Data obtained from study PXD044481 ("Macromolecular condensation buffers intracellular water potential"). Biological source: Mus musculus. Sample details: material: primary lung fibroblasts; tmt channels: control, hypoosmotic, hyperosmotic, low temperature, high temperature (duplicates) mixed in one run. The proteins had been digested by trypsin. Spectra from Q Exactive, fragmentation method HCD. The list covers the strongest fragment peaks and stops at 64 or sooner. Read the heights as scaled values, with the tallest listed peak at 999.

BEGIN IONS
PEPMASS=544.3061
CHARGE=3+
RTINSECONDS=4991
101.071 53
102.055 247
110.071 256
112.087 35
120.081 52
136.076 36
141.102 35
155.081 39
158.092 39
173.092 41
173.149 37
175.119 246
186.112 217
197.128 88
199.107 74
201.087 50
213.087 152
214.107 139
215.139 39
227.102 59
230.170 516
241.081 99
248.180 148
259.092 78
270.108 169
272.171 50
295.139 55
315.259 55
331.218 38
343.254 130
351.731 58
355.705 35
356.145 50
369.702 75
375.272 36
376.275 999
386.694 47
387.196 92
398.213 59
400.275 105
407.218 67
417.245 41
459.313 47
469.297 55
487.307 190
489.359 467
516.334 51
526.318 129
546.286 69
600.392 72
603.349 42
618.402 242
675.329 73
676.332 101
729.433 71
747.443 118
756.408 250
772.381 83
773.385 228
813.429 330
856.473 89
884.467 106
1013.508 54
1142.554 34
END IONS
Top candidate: [TMT6plex]-LGSGPDGAEEIK[TMT6plex] [0.99]
PTMs: a TMT 6/10/11-plex tag on the N-terminus and a TMT 6/10/11-plex tag on K12; Monoisotopic mass: 1629.8979 Da; Precursor error: -0.9 ppm; Bonds covered: 9 of 11; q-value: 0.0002; Protein: Ribosomal protein S6 kinase alpha-1 (Rps6ka1, P18653); Residues: 294-305; Measured neutral mass: 1629.896 Da; Stretches of unproven order: G4-D6
Annotated peaks: y(1) 376.275, whole tag 230.170, y(2) 489.359, b(7) 813.429, b(6) 756.408, imm. E 102.055, y(3) 618.402, b(3) 487.307, internal GPD 270.108, internal PD 213.087, b(1) 343.254, b(4)-H2O 526.318, y(4) 747.443, b(8) 884.467, b(2) 400.275, internal EE-H2O 241.081, a(8) 856.473, internal EE 259.092, y(3)-H2O 600.392, y(4)-H2O 729.433, b(3)-H2O 469.297, a(1) 315.259, b(9) 1013.508, internal AE 201.087, a(3) 459.313, internal AE-CO 173.092, internal GP 155.081, b(10) 1142.554